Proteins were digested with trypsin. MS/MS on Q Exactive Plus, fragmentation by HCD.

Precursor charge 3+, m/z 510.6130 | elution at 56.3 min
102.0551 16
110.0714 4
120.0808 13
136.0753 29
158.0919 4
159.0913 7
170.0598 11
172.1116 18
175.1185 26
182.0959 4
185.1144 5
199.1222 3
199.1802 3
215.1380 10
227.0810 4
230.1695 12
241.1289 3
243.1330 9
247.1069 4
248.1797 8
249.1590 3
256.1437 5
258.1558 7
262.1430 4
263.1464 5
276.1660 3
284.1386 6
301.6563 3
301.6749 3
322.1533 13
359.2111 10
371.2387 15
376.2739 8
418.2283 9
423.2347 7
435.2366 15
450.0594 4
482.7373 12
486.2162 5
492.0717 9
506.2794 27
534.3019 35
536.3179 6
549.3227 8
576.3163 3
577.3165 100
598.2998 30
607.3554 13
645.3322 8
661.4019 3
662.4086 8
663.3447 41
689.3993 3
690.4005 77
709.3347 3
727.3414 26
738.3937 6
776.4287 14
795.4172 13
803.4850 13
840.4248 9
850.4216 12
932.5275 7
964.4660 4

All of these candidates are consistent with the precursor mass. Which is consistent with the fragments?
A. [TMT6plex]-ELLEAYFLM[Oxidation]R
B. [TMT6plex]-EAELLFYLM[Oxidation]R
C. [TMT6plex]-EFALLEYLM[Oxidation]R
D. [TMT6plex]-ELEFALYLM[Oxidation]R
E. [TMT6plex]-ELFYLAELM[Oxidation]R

Candidate C. Totals of matched b and y ions: 4 for A, 6 for B, 12 for C, 6 for D and 4 for E.

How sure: secure
Peak labels:
ion	m/z
imm(E)	102.0551
imm(F)	120.0808
imm(Y)	136.0753
y1-NH3	158.0919
y1	175.1185
LE-CO internal	215.1380
intact tag	230.1695
LE internal	243.1330
y2-CH4SO	258.1558
y2	322.1533
b1	359.2111
y3-CH4SO	371.2387
y3	435.2366
b2	506.2794
y4-CH4SO	534.3019
a3	549.3227
b3	577.3165
y4	598.2998
a4	662.4086
y5-CH4SO	663.3447
b4	690.4005
y5-H2O	709.3347
y5	727.3414
y6-CH4SO	776.4287
b5	803.4850
y6	840.4248
b6	932.5275